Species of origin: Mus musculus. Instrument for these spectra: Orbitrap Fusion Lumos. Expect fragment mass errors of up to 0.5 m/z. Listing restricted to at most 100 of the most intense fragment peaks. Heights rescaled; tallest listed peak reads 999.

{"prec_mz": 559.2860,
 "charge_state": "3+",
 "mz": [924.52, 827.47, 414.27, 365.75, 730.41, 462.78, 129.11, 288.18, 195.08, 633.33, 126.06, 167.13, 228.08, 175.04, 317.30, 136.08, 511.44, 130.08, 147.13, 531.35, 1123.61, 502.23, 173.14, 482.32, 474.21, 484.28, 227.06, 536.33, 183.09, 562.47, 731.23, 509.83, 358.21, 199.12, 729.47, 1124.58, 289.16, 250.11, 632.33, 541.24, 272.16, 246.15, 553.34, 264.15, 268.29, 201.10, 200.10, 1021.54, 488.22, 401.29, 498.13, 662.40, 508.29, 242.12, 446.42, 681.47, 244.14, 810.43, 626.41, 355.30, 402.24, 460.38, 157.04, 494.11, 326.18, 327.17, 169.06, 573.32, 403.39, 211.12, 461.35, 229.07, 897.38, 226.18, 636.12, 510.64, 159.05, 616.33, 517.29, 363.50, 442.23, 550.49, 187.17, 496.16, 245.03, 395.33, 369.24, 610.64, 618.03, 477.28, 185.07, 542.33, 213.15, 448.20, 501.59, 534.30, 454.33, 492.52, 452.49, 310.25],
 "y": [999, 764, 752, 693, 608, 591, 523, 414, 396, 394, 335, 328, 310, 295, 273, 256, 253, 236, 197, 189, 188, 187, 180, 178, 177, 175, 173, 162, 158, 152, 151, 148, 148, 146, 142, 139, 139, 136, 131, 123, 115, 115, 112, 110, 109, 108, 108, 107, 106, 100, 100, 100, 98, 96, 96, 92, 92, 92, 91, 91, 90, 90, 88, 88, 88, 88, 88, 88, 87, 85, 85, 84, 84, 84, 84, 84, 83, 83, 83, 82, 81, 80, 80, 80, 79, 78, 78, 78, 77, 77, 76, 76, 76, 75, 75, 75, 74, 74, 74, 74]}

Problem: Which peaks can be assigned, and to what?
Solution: 288.18 y2 | 228.08 b2 | 175.04 y1 | 531.35 y4 | 474.21 b8²⁺ or b9-H3PO4²⁺ | 729.47 y6 | 632.33 y5 | 498.13 y8²⁺ | 681.47 b6 | 157.04 y1-H2O | 327.17 b3 | 573.32 b10²⁺ | 211.12 b2-NH3 | 534.30 b5-H2O | 310.25 b3-NH3

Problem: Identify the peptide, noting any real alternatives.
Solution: VQVKPEVS[+79.9663]PTQDIR
Conf.: 99%
Runners-up: none

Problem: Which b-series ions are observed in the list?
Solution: b2, b3, b6 and b10.

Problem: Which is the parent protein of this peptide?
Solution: RanBP-type and C3HC4-type zinc finger-containing protein 1 (Rbck1, Q9WUB0), residues 43 to 56.